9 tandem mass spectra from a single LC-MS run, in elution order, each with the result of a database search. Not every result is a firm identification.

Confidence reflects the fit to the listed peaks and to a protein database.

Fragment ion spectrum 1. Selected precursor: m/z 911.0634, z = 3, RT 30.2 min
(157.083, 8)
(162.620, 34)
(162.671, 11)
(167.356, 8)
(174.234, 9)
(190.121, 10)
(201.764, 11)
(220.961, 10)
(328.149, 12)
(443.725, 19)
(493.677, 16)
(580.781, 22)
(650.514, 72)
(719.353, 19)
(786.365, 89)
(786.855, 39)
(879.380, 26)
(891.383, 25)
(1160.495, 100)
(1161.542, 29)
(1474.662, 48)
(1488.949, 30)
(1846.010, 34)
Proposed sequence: KGGDKEDEDEGPPC[+57.0215]GPIAC[+57.0215]NETVEK 90%
Chemical formula: C110H175N31O46S2; Residues whose order the peaks leave open: K1-G11, P13-G15, P16-I17, N20-K25
Peaks accounted for: y14++ (786.365) | y13+ (1474.662) | y7+ (879.380) | b17++ (891.383) | y10++ (580.781) | y6+ (719.353)

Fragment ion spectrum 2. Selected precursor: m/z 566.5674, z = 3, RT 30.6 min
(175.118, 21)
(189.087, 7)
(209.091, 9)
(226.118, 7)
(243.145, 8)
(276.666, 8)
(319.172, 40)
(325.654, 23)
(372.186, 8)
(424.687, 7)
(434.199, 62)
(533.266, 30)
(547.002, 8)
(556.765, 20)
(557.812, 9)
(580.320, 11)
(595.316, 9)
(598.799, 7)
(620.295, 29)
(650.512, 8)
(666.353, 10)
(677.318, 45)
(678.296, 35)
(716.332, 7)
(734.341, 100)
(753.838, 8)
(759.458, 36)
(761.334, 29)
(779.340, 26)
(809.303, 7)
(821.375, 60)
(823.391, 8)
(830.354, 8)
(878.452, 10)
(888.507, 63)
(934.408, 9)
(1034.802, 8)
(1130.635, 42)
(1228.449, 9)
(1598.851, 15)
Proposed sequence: S[+79.9663]RTAS[+79.9663]LTSGGSVDGSR 55%; or SRT[+79.9663]AS[+79.9663]LTSGGSVDGSR 20%; or S[+79.9663]RT[+79.9663]ASLTSGGSVDGSR 20%
The doubt is over which residue is modified.
Peaks accounted for (best match): y8+ (734.341) | y4+ (434.199) | y9+ (821.375) | y7+ (677.318) | y3+ (319.172) | b6-H3PO4+ (678.296) | y5+ (533.266) | y6+ (620.295) | b7-H3PO4+ (779.340) | y1+ (175.118) | y4-NH3++ (209.091) | int. TS (189.087) | y8-H2O+ (716.332)

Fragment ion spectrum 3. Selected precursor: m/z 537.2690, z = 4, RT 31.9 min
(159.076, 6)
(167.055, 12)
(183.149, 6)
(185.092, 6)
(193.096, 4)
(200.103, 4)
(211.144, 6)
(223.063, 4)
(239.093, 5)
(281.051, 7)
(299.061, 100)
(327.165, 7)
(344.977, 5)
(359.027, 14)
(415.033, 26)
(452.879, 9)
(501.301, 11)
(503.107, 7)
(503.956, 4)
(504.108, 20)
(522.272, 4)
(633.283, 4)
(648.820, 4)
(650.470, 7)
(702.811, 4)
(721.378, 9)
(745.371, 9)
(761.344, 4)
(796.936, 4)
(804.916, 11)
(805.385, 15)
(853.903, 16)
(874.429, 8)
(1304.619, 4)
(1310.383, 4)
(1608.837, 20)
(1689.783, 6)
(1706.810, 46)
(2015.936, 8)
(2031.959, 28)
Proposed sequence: LPSAAPPMHTS[+79.9663]PLHQPEKK 55%; or LPSAAPPMHT[+79.9663]SPLHQPEKK 5%
The doubt is over which residue is modified.
Peaks accounted for (best match): y14+ (1706.810) | y14-H3PO4+ (1608.837) | y14++ (853.903) | y13++ (805.385) | y4+ (501.301) | y14-H3PO4++ (804.916) | y18-NH3+ (2015.936) | int. PSAA (327.165) | b2+ (211.144) | y14-NH3+ (1689.783) | a2+ (183.149)

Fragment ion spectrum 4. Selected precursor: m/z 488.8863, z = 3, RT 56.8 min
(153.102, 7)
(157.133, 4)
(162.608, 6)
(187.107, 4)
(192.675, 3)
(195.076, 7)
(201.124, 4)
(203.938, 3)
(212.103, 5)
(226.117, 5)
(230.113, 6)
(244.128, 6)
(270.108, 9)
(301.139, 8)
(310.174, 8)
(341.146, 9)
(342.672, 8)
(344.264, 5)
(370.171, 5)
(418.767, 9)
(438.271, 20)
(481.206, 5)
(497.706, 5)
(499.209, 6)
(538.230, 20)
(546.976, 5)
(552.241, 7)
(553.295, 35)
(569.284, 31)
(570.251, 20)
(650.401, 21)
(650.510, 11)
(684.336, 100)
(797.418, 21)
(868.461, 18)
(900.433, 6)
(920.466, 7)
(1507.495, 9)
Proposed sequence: TQS[+79.9663]AEAIMDKYK 98%
Chemical formula: C59H98N15O24PS; Residues whose order the peaks leave open: T1-Q2, S3-E5, Y11-K12
Peaks accounted for: y5+ (684.336) | y4+ (553.295) | y10-H3PO4++ (569.284) | y6+ (797.418) | y3+ (438.271) | b6-H3PO4+ (570.251) | int. MDKY (538.230) | y7+ (868.461) | y2+ (310.174) | y5++ (342.672) | int. DK (244.128) | b5-H3PO4+ (499.209) | b2+ (230.113) | b4-H3PO4+ (370.171) | b2-H2O+ (212.103)

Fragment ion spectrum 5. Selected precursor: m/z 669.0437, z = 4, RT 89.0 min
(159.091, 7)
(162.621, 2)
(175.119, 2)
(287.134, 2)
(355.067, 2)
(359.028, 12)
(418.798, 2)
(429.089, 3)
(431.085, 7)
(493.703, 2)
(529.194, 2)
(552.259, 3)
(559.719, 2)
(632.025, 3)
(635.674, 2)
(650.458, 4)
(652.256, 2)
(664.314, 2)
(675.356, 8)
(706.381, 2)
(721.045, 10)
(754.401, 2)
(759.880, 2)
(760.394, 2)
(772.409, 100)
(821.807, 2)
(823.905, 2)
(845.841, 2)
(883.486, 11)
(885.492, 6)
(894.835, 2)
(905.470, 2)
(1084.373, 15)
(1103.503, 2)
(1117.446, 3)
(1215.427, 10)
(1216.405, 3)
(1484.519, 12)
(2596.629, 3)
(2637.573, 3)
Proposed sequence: RYS[+79.9663]HDETDMWTTGQIPSYLHR 65%; or RYSHDET[+79.9663]DMWTTGQIPSYLHR 25%
The doubt is over which residue is modified.
Peaks accounted for (best match): y6+ (772.409) | b8+ (1084.373) | b11-H2O+ (1484.519) | y5+ (675.356) | W immonium (159.091) | y7+ (885.492) | b9-H3PO4+ (1117.446) | y1+ (175.119) | b13-H2O++ (821.807) | b10-H3PO4++ (652.256) | y6-H2O+ (754.401) | b14++ (894.835) | b8-H3PO4++ (493.703) | int. TGQ (287.134) | b14-H3PO4++ (845.841)

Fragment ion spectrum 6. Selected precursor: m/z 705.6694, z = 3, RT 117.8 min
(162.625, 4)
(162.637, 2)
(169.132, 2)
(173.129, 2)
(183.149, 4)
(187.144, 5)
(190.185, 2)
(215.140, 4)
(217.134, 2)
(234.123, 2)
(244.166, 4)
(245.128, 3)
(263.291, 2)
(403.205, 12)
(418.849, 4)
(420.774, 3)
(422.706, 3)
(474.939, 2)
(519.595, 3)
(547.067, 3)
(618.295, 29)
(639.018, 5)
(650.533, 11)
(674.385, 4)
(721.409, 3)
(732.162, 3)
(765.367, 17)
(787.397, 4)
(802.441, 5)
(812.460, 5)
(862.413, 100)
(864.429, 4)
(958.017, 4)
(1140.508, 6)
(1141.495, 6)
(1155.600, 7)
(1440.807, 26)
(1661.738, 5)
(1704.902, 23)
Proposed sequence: VKEFGIS[+79.9663]PSDIPFSQGGGGR 75%; or VKEFGISPS[+79.9663]DIPFSQGGGGR 10%
The doubt is over which residue is modified.
Peaks accounted for (best match): y9+ (862.413) | y7+ (618.295) | y8+ (765.367) | y5+ (403.205) | b11-H3PO4+ (1155.600) | b10+ (1140.508) | b6+ (674.385) | int. PF (245.128) | y9-H2O++ (422.706) | int. PF-CO (217.134)

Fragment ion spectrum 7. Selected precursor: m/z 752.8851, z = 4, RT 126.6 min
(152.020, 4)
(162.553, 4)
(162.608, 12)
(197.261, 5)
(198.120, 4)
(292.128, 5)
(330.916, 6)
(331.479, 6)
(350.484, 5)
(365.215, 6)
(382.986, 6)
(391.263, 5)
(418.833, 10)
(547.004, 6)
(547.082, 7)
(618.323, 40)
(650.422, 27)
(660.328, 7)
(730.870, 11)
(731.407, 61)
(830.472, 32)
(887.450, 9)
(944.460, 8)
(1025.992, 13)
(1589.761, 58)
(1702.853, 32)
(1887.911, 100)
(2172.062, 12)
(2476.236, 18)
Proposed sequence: [-17.0265]-QKHPDKEMEQLIELANYQVLSQQQK 90%
Chemical formula: C131H210N36O43S; Residues whose order the peaks leave open: Q1-I12, S21-K25
Peaks accounted for: b16+ (1887.911) | y6+ (731.407) | b13+ (1589.761) | y5+ (618.323) | b14+ (1702.853) | y7+ (830.472) | b17++ (1025.992) | b12++ (730.870) | b15++ (887.450) | b16++ (944.460) | int. YQ (292.128)

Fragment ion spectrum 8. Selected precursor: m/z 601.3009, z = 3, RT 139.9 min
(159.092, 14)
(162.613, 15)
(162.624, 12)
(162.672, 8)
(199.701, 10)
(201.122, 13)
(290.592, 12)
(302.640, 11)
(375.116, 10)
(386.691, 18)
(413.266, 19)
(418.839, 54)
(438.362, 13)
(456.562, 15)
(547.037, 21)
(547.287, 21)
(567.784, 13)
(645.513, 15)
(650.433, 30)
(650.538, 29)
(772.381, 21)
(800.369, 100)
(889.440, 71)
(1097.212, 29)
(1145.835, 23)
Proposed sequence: DIRDNWLDNIDWVK 60%
Peaks accounted for: b6+ (800.369) | y7+ (889.440) | y4+ (547.287) | W immonium (159.092) | a2+ (201.122)

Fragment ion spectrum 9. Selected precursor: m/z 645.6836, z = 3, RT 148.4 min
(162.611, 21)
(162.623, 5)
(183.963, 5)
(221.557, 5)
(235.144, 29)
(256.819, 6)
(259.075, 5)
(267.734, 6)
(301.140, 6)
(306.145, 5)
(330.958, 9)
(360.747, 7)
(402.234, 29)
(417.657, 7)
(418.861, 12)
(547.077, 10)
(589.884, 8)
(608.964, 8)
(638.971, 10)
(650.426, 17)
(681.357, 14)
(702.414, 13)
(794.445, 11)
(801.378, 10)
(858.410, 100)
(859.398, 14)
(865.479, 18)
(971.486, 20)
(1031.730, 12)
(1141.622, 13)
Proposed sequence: YVAAYLLAVLGGNNNPSAK 90%
Chemical formula: C88H139N23O26; Residues whose order the peaks leave open: Y1-L6, G12-N15, P16-K19
Peaks accounted for: y9+ (858.410) | a2+ (235.144) | y4+ (402.234) | y10+ (971.486) | b8+ (865.479) | b6+ (681.357) | b7+ (794.445) | y8+ (801.378) | int. AAY (306.145)

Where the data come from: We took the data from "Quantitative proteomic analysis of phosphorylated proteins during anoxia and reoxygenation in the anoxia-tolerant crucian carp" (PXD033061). Organism of origin: Carassius carassius. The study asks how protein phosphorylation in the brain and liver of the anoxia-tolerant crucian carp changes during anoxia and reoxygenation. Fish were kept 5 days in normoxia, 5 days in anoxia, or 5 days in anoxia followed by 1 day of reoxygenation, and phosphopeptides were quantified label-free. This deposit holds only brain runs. Experimental condition: material: brain; extract: phosphopeptides (TiO2 enrichment). The digest was prepared with trypsin. What were the spectra measured on? Q Exactive.